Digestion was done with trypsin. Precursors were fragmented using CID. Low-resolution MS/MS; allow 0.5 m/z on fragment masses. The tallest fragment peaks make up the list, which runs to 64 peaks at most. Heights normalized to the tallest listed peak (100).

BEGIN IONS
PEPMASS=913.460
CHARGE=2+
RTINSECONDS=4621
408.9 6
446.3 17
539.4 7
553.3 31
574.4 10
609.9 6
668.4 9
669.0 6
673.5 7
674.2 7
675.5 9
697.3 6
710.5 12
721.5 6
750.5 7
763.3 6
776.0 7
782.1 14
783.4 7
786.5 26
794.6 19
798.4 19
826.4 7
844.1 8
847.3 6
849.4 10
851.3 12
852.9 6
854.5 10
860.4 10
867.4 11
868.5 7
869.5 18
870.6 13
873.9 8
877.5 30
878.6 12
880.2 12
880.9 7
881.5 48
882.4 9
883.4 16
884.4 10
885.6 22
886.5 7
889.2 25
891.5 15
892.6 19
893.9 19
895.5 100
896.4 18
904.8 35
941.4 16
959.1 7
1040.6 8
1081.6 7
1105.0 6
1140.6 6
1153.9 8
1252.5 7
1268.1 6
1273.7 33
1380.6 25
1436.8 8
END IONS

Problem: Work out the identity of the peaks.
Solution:
precursor-H2O²⁺: 904.8
b(10): 1273.7
y(4): 553.3
b(5): 786.5
y(12): 1380.6
b(6): 885.6
b(2): 446.3
y(8): 941.4
y(7)-NH3 or b(6)-H2O: 867.4
b(3): 574.4
y(7): 884.4
y(5): 668.4
y(9): 1040.6
b(11): 1436.8
y(11): 1252.5
b(4): 673.5
b(6) 13C: 886.5
b(9)-H2O: 1140.6

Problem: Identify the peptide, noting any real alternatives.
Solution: [+229.1629]-TDQVLVGSEDYQSR
Conf.: 99%

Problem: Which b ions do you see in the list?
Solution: b2, b3, b4, b5, b6, b10 and b11.